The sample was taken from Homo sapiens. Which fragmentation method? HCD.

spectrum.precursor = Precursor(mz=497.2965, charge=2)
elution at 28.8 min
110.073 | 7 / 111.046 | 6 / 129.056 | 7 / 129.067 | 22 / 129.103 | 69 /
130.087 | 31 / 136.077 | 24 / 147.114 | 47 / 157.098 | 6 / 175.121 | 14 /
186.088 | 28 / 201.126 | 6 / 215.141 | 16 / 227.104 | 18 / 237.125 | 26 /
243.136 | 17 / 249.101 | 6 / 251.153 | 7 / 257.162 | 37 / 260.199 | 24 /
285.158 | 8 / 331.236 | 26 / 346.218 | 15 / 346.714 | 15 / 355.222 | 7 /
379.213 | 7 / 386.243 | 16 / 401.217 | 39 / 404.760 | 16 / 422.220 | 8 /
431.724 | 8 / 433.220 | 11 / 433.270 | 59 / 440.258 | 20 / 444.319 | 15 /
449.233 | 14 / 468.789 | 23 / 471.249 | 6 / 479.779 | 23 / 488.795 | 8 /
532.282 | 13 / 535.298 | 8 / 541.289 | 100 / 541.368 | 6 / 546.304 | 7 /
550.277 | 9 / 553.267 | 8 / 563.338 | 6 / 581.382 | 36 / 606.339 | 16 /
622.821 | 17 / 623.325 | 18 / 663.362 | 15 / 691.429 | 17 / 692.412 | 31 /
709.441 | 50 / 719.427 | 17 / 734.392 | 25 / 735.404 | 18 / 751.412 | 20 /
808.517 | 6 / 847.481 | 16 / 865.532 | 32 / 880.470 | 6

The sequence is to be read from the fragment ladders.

Precursor m/z 497.2965 at 2+ works out to 992.578 Da neutral mass.

The y series goes from the C-terminus, and its starting value is water plus a proton (19.018):
y1 147.114: +128.096 = K
y2 260.199: +113.085 = L/I
y3 331.236: +71.037 = A
y4 444.319: +113.083 = L/I
y5 581.382: +137.063 = H
y6 709.441: +128.059 = Q
y7 808.517: +99.076 = V
y8 865.532: +57.015 = G
Mass difference, last y ion to MH+: 128.05 = tentatively Q, or A + G, order unknown

The b ladder begins at 1.007 (a proton) and is read from the N-terminus:
b 129.067: +128.060 = tentatively Q, or A + G, order unknown
b 186.088: +57.021 = G
b 285.158: +99.070 = V
b 550.277: +265.119 = tentatively H + Q, order unknown
b 663.362: +113.085 = L/I
b 734.392: +71.030 = A
b 847.481: +113.089 = L/I
From the final b ion to the full peptide (MH+, water subtracted): 128.09 = K

What the steps support is <gap 128.060>GVQHLALK; they leave the rest open. Any L could be I.

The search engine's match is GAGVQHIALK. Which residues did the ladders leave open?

128.060 Da is GA, whose residues add up to 128.059.
Calculated mass 992.577 Da; observed 992.578 Da.

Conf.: firm, 99%
Assignments: 110.073 imm(H), 129.067 b2, 129.103 y1-H2O, 130.087 y1-NH3, 147.114 y1, 157.098 int(GV), 186.088 b3, 251.153 int(HI), 257.162 a4, 260.199 y2, 285.158 b4, 331.236 y3, 346.714 y6-NH3++, 355.222 y6++, 379.213 int(QHI), 404.760 y7++, 422.220 int(GVQH), 433.270 y8++, 444.319 y4, 468.789 y9++, 550.277 b6, 581.382 y5, 663.362 b7, 692.412 y6-NH3, 709.441 y6, 734.392 b8, 808.517 y7, 847.481 b9, 865.532 y8